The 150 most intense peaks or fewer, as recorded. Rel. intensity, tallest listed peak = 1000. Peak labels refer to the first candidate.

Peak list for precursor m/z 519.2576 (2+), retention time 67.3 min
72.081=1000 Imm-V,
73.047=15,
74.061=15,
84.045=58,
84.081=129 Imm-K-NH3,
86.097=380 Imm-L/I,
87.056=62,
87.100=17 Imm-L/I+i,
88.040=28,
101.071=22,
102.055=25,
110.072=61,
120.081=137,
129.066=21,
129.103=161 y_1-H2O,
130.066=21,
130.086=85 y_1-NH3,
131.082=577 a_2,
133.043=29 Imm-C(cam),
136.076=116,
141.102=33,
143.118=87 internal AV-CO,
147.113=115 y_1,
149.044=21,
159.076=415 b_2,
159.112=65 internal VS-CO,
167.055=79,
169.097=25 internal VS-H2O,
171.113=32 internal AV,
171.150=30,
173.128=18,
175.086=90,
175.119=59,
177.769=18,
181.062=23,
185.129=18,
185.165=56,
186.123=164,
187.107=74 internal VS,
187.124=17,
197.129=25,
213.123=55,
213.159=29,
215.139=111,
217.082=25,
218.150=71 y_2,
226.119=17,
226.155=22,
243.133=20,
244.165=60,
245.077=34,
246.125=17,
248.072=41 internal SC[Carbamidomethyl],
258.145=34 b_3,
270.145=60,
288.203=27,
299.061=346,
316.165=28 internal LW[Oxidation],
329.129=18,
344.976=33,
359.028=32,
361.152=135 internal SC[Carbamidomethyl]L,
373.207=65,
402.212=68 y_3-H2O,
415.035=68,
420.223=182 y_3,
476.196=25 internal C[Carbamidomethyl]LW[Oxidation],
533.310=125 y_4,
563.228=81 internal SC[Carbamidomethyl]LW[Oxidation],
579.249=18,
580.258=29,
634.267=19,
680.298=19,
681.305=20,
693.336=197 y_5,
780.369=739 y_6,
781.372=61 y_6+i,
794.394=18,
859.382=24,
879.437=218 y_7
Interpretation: SAVSC[Carbamidomethyl]LW[Oxidation]AK
Posterior probability: 90%
Precursor mass error: -0.5 ppm
Share of listed intensity explained: 68%
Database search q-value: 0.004
Precursor neutral mass: 1036.501 Da

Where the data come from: The peptides result from digestion with trypsin. Mass spectrometer: Q Exactive Plus.